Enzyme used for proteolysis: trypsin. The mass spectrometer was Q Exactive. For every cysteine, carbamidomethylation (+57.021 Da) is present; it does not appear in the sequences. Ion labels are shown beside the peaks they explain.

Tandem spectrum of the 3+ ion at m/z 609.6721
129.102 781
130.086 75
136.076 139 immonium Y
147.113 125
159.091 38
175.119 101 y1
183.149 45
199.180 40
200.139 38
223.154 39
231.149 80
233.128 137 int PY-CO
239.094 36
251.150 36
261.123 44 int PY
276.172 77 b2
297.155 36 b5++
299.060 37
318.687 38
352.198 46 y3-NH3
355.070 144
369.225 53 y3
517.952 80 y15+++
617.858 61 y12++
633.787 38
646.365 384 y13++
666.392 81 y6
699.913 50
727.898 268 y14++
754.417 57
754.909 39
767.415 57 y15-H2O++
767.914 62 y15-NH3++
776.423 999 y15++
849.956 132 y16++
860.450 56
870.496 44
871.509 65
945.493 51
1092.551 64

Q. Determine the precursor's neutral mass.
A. By the relation M = (m/z − 1.00728) × 3, M is 1825.994 Da.

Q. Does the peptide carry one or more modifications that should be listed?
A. None to report.

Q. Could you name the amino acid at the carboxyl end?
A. R = arginine.

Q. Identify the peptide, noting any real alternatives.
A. KFPYGGLNAGRPVTPPR [firm]